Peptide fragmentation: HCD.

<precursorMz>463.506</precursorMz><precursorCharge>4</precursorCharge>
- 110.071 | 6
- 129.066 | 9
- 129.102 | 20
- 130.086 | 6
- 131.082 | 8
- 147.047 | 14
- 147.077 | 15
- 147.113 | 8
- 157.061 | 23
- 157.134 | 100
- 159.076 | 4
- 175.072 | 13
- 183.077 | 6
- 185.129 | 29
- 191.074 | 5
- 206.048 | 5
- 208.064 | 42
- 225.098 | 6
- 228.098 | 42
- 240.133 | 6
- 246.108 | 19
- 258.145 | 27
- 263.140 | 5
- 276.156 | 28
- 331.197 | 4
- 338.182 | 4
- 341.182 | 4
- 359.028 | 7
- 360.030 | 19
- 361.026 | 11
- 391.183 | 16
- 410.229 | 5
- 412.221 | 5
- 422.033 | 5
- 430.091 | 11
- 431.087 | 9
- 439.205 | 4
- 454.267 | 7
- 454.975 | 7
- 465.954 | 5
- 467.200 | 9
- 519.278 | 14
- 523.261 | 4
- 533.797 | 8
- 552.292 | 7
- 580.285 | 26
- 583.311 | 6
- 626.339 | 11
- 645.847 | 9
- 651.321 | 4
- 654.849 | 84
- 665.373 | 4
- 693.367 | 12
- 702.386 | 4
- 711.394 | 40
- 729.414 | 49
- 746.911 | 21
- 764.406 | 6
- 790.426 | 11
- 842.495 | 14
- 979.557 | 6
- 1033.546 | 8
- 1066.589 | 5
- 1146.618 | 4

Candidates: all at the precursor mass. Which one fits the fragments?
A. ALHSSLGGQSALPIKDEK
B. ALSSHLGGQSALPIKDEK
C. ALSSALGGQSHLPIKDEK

(C)

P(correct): 99%
Fragment ions:
m/z 110.071: imm. H
m/z 129.102: y1-H2O
m/z 130.086: y1-NH3
m/z 131.082: internal SA-CO
m/z 147.077: internal SS-CO
m/z 147.113: y1
m/z 157.061: internal SS-H2O
m/z 157.134: a2
m/z 159.076: internal SA
m/z 175.072: internal SS
m/z 185.129: b2
m/z 225.098: internal SH
m/z 228.098: internal SSA-H2O
m/z 246.108: internal SSA
m/z 258.145: y2-H2O
m/z 276.156: y2
m/z 338.182: internal SHL
m/z 341.182: b4-H2O
m/z 391.183: y3
m/z 412.221: b5-H2O
m/z 454.267: internal PIKD
m/z 519.278: y4
m/z 533.797: y9++
m/z 583.311: internal PIKDE
m/z 626.339: y11++
m/z 645.847: y12-H2O++
m/z 654.849: y12++
m/z 702.386: y13-H2O++
m/z 711.394: y13++
m/z 729.414: y6
m/z 746.911: y14++
m/z 790.426: y15++
m/z 842.495: y7
m/z 979.557: y8
m/z 1066.589: y9